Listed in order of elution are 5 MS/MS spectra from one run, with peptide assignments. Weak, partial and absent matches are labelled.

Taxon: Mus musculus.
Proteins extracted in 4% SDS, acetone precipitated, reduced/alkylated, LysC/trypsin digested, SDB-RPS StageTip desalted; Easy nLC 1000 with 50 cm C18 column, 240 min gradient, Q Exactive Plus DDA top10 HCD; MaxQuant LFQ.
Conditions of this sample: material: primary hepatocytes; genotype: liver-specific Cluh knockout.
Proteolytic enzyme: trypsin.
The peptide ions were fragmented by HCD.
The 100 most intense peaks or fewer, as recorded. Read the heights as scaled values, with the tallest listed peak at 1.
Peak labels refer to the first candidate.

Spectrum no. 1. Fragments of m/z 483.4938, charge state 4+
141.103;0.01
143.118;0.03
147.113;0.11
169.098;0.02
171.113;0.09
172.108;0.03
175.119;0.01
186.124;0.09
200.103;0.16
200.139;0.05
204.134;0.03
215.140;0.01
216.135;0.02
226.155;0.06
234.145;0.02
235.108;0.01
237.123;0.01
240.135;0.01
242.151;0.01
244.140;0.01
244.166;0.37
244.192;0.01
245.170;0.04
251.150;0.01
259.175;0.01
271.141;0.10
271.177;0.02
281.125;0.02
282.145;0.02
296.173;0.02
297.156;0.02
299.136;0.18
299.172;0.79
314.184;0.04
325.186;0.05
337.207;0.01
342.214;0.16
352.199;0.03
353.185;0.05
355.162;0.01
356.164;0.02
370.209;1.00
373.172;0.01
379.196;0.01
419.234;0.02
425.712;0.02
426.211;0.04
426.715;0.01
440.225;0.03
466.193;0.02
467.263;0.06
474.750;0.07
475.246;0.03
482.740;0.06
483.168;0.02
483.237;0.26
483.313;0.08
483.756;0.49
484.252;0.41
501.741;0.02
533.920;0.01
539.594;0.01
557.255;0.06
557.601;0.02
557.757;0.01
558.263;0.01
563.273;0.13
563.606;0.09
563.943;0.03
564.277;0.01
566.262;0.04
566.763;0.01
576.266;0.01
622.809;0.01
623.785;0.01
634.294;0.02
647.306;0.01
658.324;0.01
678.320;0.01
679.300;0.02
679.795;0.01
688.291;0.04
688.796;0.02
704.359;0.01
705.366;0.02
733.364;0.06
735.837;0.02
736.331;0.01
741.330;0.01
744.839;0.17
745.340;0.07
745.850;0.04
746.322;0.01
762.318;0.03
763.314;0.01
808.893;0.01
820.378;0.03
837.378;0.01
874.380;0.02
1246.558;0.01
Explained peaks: no assignments
Assignment: unknown
Precursor neutral mass: 1929.946 Da

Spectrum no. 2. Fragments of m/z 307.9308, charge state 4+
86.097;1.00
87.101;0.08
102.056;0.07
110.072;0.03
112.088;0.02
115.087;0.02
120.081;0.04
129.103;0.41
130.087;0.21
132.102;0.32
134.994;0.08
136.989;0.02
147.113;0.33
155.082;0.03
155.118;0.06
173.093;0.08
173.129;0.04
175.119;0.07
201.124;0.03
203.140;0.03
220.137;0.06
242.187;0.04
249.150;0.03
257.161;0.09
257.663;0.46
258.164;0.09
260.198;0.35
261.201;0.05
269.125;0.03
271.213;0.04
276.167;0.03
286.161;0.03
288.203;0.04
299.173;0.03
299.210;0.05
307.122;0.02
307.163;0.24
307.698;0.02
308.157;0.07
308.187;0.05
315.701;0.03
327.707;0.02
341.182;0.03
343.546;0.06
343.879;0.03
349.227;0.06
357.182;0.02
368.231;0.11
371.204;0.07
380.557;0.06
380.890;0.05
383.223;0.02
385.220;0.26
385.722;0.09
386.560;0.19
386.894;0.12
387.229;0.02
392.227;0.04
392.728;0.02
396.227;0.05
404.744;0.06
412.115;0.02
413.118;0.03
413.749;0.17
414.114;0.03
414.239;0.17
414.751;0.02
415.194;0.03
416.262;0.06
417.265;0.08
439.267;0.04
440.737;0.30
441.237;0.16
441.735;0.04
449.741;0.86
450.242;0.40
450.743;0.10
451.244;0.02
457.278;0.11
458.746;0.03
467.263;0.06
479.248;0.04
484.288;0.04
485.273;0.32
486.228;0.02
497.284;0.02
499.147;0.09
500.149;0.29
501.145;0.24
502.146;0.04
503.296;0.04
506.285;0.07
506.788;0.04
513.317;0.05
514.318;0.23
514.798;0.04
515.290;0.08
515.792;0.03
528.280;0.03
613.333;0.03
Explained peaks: no assignments
Assignment: unassigned
Precursor neutral mass: 1227.694 Da

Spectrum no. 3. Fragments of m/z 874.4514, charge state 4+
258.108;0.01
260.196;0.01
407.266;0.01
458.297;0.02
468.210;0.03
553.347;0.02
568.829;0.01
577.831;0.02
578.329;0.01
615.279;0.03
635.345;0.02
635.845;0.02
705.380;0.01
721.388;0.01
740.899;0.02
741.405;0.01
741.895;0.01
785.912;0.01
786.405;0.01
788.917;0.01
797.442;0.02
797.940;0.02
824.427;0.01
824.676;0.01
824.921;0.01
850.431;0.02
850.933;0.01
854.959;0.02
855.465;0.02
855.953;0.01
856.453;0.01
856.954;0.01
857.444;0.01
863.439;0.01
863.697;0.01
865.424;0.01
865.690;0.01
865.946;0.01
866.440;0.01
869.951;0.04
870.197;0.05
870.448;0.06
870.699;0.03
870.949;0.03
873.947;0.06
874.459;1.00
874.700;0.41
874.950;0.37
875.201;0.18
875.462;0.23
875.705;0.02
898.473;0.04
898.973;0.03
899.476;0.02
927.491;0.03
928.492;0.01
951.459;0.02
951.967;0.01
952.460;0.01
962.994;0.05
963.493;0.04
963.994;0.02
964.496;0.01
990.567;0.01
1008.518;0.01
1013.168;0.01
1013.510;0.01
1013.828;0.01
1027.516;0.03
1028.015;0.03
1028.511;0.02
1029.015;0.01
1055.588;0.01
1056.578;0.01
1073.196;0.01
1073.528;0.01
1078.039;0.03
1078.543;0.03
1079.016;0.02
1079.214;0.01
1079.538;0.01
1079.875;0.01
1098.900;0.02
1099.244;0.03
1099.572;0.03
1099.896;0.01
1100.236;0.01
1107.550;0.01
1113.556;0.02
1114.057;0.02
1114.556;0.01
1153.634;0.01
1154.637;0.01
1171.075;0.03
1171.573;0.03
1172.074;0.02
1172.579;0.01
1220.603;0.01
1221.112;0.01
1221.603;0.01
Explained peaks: no assignments
Assignment: no peptide assigned
Precursor neutral mass: 3493.776 Da

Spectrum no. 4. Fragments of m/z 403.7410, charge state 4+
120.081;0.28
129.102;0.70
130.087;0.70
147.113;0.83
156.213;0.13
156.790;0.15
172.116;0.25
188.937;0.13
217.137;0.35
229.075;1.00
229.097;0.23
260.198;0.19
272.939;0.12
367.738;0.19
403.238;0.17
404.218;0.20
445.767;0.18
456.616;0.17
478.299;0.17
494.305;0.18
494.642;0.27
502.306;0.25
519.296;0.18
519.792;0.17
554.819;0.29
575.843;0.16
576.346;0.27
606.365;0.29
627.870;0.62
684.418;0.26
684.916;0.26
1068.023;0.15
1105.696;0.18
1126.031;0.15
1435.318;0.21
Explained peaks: 147.113 [y1], 260.198 [y2], 478.299 [y4], 606.365 [y5], 627.870 [y10++], 684.418 [y11++], 456.616 [y11+++], 494.305 [y12+++], 129.102 [y1-H2O], 130.087 [y1-NH3], 217.137 [a2], 120.081 [imm F], 494.642 [y12+++ M+1], 684.916 [y11++ M+1]
Assignment: MLLLRLEHQFALK [almost certain, 98%]
Precursor neutral mass: 1610.935 Da

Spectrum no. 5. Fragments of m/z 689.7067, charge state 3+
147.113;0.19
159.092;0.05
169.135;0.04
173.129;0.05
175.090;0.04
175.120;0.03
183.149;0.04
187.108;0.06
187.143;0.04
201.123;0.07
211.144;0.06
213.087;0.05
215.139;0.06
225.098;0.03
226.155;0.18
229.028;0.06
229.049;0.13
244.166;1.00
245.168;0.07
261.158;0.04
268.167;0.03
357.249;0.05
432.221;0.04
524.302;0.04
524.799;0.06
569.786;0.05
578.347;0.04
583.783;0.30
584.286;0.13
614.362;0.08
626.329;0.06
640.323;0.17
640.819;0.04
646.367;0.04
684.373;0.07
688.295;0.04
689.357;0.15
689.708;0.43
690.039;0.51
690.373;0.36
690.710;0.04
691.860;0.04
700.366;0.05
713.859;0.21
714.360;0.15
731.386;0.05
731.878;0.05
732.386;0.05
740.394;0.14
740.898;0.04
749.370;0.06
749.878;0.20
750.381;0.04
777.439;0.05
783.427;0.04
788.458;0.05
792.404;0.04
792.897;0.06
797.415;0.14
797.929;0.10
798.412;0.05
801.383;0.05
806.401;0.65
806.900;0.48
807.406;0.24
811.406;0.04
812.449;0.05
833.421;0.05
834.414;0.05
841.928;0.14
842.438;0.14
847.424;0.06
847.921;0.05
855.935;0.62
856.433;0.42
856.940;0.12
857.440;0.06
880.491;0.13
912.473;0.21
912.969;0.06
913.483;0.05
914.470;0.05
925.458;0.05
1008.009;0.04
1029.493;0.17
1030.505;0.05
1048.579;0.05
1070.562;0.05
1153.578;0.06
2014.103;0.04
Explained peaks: no assignments
Assignment: no peptide assigned
Precursor neutral mass: 2066.098 Da